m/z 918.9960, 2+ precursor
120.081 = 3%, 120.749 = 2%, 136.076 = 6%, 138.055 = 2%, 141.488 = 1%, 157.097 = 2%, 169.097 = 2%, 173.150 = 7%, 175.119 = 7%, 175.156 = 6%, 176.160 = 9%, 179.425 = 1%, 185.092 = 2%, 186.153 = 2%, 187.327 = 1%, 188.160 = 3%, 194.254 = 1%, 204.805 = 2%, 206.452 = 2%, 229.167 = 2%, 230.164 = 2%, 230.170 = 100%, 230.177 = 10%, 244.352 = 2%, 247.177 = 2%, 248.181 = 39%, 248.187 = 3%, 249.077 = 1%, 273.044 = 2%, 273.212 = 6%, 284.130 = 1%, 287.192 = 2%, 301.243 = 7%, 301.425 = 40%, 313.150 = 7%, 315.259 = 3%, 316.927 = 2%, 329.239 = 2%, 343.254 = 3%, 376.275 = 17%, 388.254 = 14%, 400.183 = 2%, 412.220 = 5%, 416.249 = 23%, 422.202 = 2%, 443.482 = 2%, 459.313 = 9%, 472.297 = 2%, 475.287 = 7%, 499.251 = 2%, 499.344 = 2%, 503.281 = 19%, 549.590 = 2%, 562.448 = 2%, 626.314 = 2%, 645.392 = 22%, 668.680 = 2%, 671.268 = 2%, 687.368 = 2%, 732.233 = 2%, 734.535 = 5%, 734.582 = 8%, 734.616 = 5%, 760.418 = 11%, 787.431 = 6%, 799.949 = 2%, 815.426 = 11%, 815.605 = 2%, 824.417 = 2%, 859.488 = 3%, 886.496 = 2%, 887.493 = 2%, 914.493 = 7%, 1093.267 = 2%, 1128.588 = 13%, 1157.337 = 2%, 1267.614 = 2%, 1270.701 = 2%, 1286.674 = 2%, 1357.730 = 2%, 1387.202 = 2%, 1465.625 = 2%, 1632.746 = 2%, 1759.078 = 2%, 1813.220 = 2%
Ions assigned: intact tag at 230.170 | b(1) at 416.249 | y(3)-CH4SO at 645.392 | b(2) at 503.281 | y(1) at 376.275 | a(1) at 388.254 | b(8) at 1128.588 | b(5) at 815.426 | y(4)-CH4SO at 760.418 | y(2)-CH4SO at 459.313 | b(6) at 914.493 | PSQ internal at 313.150 | a(2) at 475.287 | a(5) at 787.431 | PSQV internal at 412.220 | y(5)-CH4SO at 859.488 | a(6) M+1 at 887.493 | a(6) at 886.496 | y(9)-CH4SO at 1270.701 | b(4) at 687.368 | y(10)-CH4SO at 1357.730 | SPSQ internal at 400.183 | PSQVVD internal at 626.314 | y(4) at 824.417
Peptide: (tmt)-WSPSQVVDWM(ox)K(tmt) 90%
Modifications: a TMT 6/10/11-plex tag on the N-terminus, oxidation on M10 and a TMT 6/10/11-plex tag on K11 | Chemical formula: C79[13C]8H131N17[15N]2O22S | Mass error: +7.0 ppm | Intensity explained: 54% | Bonds covered: 8 of 10 | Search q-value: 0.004 | Protein match: Connector enhancer of kinase suppressor of ras 2 (Cnksr2, Q80YA9) | Protein's organism: Mus musculus | Precursor neutral mass: 1835.977 Da | Order not fixed by the main ion series: P3-S4, W9-M10

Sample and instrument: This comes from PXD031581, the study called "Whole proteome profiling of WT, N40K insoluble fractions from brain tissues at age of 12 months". The sample is from Mus musculus. Recorded for this sample: run type: fraction series; material: hippocampus; time: 12 months of age; extract: RIPA-insoluble fraction (8 M urea, 2% SDS); tmt mix: wild type and N40K transgenic; fraction: 29. The proteins were cleaved with trypsin. Fragmentation was carried out by HCD, with Q Exactive HF as the instrument.